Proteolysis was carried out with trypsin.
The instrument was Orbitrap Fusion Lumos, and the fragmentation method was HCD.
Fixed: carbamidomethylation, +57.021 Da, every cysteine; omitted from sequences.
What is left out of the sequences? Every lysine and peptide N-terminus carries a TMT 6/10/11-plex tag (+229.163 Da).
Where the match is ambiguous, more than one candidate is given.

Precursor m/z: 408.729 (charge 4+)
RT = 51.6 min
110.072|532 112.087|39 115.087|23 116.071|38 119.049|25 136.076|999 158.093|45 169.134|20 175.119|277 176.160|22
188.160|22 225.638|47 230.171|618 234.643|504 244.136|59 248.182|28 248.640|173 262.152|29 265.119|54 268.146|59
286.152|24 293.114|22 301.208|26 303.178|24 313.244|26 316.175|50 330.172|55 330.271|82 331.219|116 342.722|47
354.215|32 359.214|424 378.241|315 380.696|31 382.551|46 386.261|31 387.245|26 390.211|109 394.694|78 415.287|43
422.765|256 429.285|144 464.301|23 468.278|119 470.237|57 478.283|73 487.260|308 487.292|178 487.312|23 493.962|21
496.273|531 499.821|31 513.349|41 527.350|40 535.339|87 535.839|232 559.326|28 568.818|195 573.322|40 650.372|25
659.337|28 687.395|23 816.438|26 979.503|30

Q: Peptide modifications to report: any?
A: No, nothing to report.

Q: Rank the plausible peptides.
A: EHYEKPSQR
Estimated confidence: confident, 99%

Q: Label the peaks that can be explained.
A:
110.072 → imm. H
112.087 → imm. R-NH3
136.076 → imm. Y
158.093 → y1-NH3
175.119 → y1
230.171 → whole tag
244.136 → y4++
248.640 → b2++
265.119 → YE-CO internal
286.152 → y2-NH3
293.114 → YE internal
303.178 → y2
330.172 → b3++
331.219 → a1
359.214 → b1
382.551 → b5+++
390.211 → y3
394.694 → b4++
422.765 → y5++
468.278 → a2
470.237 → y4-NH3
478.283 → y6-H2O++
487.260 → y4
487.292 → y6++
487.312 → EK internal
496.273 → b2
568.818 → y7++
573.322 → b5++
650.372 → YEK internal
659.337 → b3

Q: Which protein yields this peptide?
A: Small ribosomal subunit protein bS21 (rpsU, Q31MB5), residues 36 to 44.

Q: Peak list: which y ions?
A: y1, y2, y3, y4, y5, y6 and y7.

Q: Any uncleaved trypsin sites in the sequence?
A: Count: 0.

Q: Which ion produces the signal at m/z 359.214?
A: mz=359.214; ion=b1; description=the first residue (E), charge 1+